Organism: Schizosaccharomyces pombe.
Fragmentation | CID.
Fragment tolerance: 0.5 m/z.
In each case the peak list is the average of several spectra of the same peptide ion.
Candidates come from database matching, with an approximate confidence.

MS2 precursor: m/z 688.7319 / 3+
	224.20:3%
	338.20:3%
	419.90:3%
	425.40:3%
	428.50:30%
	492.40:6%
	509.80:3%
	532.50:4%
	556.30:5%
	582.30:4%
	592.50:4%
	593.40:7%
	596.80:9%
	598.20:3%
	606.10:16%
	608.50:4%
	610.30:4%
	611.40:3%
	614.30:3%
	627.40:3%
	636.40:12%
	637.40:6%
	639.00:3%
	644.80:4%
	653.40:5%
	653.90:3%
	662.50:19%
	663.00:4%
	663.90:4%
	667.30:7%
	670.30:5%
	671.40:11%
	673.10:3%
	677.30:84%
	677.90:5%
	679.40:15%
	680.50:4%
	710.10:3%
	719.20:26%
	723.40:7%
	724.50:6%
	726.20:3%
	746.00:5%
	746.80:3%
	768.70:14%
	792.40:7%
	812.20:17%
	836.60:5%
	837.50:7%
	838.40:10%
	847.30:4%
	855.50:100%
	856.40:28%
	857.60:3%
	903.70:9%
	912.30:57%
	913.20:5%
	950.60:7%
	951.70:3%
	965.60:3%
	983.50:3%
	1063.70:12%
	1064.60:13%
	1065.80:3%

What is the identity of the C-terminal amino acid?
N = asparagine.

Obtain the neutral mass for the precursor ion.
The expression (m/z − 1.00728) × 3 evaluates to 2063.174 Da.

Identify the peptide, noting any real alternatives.
QIISSVLLNLKPSDRPGLN, 99%

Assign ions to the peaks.
855.50: y8 or y16++, 912.30: y17++, 428.50: y8++, 719.20: y13++, 662.50: y12++, 812.20: y15++, 606.10: y11++, 768.70: y14++, 1064.60: b10-NH3, 1063.70: b10-H2O, 671.40: y6, 838.40: y8-NH3, 723.40: b7-H2O, 492.40: y9++, 556.30: y5, 836.60: b8-H2O, 224.20: b2-H2O, 983.50: y9, 338.20: b3-NH3

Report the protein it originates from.
DNA-directed RNA polymerase I subunit rpa1 (rpa1, P15398), residues 745 to 763.

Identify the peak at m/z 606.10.
The m/z 606.10 peak is y11++, meaning the last 11 residues (NLKPSDRPGLN), charge 2+.

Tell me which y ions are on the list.
y5, y6, y8, y9, y11, y12, y13, y14, y15 and y17.